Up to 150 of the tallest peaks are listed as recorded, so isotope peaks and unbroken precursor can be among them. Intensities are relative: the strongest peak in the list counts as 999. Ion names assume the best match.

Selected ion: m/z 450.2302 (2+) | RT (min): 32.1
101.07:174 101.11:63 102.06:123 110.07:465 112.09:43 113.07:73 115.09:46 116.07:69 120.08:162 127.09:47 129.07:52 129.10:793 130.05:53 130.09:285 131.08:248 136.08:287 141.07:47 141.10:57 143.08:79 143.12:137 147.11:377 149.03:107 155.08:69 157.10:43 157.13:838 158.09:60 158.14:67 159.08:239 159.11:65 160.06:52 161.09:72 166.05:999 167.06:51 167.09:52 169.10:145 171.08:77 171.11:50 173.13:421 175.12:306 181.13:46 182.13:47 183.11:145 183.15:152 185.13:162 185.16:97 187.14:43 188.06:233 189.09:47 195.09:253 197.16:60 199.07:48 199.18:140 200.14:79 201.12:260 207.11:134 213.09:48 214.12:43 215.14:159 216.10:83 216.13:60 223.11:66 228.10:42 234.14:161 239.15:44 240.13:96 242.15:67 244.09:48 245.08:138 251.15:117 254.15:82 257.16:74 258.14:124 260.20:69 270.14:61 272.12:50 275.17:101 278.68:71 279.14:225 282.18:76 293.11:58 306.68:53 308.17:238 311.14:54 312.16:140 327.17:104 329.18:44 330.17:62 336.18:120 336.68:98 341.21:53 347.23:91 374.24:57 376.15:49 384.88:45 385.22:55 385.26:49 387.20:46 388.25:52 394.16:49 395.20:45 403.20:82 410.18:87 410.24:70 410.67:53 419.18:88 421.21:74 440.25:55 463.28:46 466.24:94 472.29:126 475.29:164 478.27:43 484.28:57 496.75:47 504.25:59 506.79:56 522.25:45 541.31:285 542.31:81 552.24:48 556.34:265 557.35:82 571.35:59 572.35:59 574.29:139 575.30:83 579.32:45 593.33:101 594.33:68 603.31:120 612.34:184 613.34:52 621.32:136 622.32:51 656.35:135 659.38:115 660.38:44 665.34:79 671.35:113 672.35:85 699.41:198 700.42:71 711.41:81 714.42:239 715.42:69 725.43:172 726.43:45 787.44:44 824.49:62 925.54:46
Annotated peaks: 166.05 = y1, 279.14 = y2, 421.21 = b3, 522.25 = b4, 621.32 = b5, 215.14 = y2-CH4SO, 403.20 = b3-H2O, 504.25 = b4-H2O, 603.31 = b5-H2O, 101.11 = a1, 593.33 = a5, 102.06 = imm E, 136.08 = imm Y, 167.06 = y1 isotope, 594.33 = a5 isotope
Assignment: KYETVIM(ox)
Assignment confidence: 35%
Observed mass: 898.446 Da

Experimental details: The sample was taken from Drosophila melanogaster. Peptides were generated by digestion with trypsin. Instrument: Q Exactive; fragmentation: HCD.